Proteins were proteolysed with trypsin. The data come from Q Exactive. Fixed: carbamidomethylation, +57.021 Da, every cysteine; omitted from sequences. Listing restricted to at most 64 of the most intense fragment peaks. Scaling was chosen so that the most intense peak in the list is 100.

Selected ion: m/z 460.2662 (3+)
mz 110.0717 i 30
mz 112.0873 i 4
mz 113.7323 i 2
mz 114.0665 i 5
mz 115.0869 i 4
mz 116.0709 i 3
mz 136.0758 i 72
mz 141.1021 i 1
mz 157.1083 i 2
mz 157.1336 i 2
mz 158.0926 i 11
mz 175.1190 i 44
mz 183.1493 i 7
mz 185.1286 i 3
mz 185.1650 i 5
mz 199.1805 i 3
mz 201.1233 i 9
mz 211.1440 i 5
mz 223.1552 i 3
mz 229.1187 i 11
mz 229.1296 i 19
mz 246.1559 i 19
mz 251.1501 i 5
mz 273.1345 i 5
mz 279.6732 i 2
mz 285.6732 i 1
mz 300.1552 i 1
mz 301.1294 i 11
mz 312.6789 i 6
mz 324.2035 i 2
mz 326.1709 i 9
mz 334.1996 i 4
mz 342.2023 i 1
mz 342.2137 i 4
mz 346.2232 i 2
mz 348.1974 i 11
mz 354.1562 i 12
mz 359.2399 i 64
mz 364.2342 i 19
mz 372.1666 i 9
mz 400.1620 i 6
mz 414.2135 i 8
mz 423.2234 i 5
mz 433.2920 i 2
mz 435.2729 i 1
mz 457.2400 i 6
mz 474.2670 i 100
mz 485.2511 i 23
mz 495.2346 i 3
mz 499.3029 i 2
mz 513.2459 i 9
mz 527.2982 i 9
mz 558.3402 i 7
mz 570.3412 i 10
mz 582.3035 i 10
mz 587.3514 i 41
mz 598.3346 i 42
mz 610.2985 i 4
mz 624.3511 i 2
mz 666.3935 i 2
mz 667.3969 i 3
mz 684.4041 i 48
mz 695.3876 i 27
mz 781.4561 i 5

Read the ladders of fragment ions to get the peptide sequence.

A neutral mass of 1377.777 Da follows from the precursor at m/z 460.2662 with charge 3+.

Beginning at water plus a proton (19.018), read the y ions from the C-terminus:
y1 175.1190: +156.1012 = R
y2 246.1559: +71.0369 = A
y3 359.2399: +113.0840 = L/I
y4 474.2670: +115.0271 = D
y5 587.3514: +113.0844 = L/I
y6 684.4041: +97.0527 = P
y7 781.4561: +97.0520 = P
Intact peptide (MH+) less the final y ion: 597.33 = a stretch that the mass alone does not identify

In the b series, reading runs from the N-terminus and begins at a proton (1.007):
b? 364.2342: +363.2269 = a stretch that the mass alone does not identify
b? 527.2982: +163.0640 = Y
b? 598.3346: +71.0364 = A
b? 695.3876: +97.0530 = P

Reading, N- to C-terminus: (363.2269 Da)YAPPLDLAR (unresolved stretches are given as masses). L = Leu or Ile.

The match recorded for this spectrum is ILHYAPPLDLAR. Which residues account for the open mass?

363.2269 = ILH (calculated 363.227)
Whole peptide: calculated 1377.777 Da, measured 1377.777.

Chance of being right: 99%
Ion assignments:
110.0717 → Imm-H
112.0873 → Imm-R-NH3
136.0758 → Imm-Y
157.1083 → y1-H2O
157.1336 → int(LA-CO)
158.0926 → y1-NH3
175.1190 → y1
183.1493 → int(PL-CO)
185.1286 → int(LA)
199.1805 → a2
201.1233 → int(LD-CO)
211.1440 → int(PL)
223.1552 → int(LH-CO)
229.1187 → int(LD)
229.1296 → y2-NH3
246.1559 → y2
251.1501 → int(LH)
273.1345 → int(HY-CO)
300.1552 → int(DLA)
301.1294 → int(HY)
326.1709 → int(PLD)
342.2023 → int(LDL)
342.2137 → y3-NH3
346.2232 → b3-H2O
348.1974 → b6++
359.2399 → y3
364.2342 → b3
372.1666 → int(HYA)
414.2135 → int(LHY)
423.2234 → int(PPLD)
457.2400 → y4-NH3
474.2670 → y4
485.2511 → int(LHYA)
499.3029 → a4
527.2982 → b4
570.3412 → a5
587.3514 → y5
598.3346 → b5
624.3511 → y11-H2O++
666.3935 → y6-H2O
667.3969 → a6
684.4041 → y6
695.3876 → b6
781.4561 → y7